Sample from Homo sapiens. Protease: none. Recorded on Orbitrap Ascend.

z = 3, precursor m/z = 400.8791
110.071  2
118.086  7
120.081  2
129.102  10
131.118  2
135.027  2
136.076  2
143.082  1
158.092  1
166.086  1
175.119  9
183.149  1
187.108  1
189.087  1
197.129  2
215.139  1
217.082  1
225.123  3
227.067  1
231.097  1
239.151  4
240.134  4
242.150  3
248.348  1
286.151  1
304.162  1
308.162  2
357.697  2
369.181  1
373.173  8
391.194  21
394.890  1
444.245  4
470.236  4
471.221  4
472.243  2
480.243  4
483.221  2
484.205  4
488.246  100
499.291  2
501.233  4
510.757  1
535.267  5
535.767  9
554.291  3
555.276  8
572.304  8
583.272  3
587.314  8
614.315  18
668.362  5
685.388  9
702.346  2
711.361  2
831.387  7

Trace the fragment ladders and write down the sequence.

Precursor m/z 400.8791, charge 3+, neutral mass 1199.615 Da.

y series read C-terminus first; origin at water plus a proton (19.018):
y1 175.119: +156.101 = R
y2 304.162: +129.043 = E
y3 391.194: +87.032 = S
y4 488.246: +97.052 = P
y5 587.314: +99.068 = V
y6 702.346: +115.032 = D
y7 831.387: +129.041 = E
Final y -> MH+: 369.24 = a gap (residues unknown)

Beginning at a proton (1.007), read the b ions from the N-terminus:
b2 242.150: +241.143 = tentatively L/I + Q, order unknown
b4 499.291: +257.141 = tentatively E + K, or R + T, order unknown
b5 614.315: +115.024 = D

Across the two ladders, b 242.150 to the complement of y 831.387: 128.09 = K

These steps get as far as <241.143>KEDVPSER, leaving the gaps open.

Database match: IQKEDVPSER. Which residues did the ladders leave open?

IQ weighs 241.143, for the gap of 241.143.
The peptide's calculated mass is 1199.615 Da.

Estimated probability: 0.99
Peak labels:
175.119: y1
304.162: y2
391.194: y3
488.246: y4
587.314: y5
702.346: y6
831.387: y7
480.243: y8++
242.150: b2
499.291: b4
614.315: b5
158.092: y1-NH3
286.151: y2-H2O
470.236: y4-H2O
471.221: y4-NH3
535.267: y9-H2O++
225.123: b2-NH3
189.087: int SE-CO
197.129: int VP
217.082: int SE
373.173: int KED
472.243: int KEDV
501.233: int QKED